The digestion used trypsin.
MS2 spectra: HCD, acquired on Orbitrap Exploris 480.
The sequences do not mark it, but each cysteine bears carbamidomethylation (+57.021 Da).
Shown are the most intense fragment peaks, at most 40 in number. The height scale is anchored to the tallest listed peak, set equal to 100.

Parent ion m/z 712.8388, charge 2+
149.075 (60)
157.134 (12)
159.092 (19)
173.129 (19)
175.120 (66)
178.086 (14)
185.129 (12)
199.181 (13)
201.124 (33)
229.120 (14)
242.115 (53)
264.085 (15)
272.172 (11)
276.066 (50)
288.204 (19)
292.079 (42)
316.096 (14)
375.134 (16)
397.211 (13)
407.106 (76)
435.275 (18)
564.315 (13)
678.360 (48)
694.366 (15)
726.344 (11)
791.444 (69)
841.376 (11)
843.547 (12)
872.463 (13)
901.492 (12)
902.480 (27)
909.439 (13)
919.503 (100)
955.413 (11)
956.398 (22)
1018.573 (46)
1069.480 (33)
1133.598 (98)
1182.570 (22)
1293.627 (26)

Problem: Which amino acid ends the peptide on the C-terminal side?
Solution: R = arginine.

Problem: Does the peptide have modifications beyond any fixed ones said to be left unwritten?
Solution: No reportable modification.

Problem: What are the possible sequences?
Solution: MCDVQLNEFLR (prob. 99%)

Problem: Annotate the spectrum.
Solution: y7+ = 919.503, y9+ = 1133.598, b3+ = 407.106, y6+ = 791.444, y1+ = 175.120, int CD = 276.066, y5+ = 678.360, y8+ = 1018.573, b2+ = 292.079, y7-NH3+ = 902.480, y10+ = 1293.627, y2+ = 288.204, y3+ = 435.275, int CDV = 375.134, a2+ = 264.085, y4+ = 564.315, y7-H2O+ = 901.492

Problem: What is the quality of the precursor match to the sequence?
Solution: theoretical_mz=712.8367; error=+3.0 ppm.

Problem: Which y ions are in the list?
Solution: y1, y2, y3, y4, y5, y6, y7, y8, y9 and y10.

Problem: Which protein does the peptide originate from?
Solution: Protein VAC14 homolog (A0A8R2DLS1), residues 234 to 244 (other genes whose proteins hold it: 1).

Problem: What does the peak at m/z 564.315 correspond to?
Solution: The signal at m/z 564.315 corresponds to y4+, namely the last 4 residues (EFLR), charge 1+.